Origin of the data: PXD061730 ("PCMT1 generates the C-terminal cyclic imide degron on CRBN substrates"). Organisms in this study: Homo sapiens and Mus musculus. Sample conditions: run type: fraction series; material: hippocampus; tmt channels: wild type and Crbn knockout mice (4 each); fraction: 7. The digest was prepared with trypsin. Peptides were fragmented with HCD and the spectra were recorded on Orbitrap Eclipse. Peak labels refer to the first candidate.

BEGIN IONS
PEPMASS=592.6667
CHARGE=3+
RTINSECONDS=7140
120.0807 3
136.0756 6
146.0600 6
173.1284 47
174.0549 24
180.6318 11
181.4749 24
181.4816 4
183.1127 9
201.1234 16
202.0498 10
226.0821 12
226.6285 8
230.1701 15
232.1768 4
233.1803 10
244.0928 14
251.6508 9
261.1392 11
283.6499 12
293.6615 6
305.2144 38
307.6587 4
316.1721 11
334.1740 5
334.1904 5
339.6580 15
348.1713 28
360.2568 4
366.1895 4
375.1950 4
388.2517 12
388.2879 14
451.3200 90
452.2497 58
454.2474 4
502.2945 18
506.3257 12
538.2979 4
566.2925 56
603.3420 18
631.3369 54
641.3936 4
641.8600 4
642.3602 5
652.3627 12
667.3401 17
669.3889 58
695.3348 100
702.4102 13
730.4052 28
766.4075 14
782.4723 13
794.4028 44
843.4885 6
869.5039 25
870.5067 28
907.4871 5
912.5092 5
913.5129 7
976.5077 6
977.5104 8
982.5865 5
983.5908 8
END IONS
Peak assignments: 173.1284 [internal-IS-CO] | 183.1127 [internal-IS-H2O] | 201.1234 [internal-IS] | 226.0821 [internal-NE-H2O] | 244.0928 [internal-NE] | 305.2144 [cleaved tag] | 451.3200 [y(1)] | 452.2497 [b(1)] | 502.2945 [b(2)-CH4SO] | 538.2979 [a(2)] | 566.2925 [b(2)] | 631.3369 [b(3)-CH4SO] | 652.3627 [y(2)-NH3] | 667.3401 [a(3)] | 669.3889 [y(2)] | 695.3348 [b(3)] | 730.4052 [b(4)-CH4SO] | 766.4075 [a(4)] | 782.4723 [y(3)] | 794.4028 [b(4)] | 843.4885 [b(5)-CH4SO] | 869.5039 [y(4)] | 870.5067 [y(4) M+1] | 907.4871 [b(5)] | 976.5077 [b(6)-H2O] | 982.5865 [y(5)]
Hits: {"(+304.21)-M(+15.99)NEVISLW(+31.99)K(+304.21)": "good, 90%"}
Formula: C67[13C]14H132N14[15N]4O23S
Error: -0.1 ppm
Share of listed intensity explained: 68%
Bond coverage: 8 of 8
Residues whose order the peaks leave open: none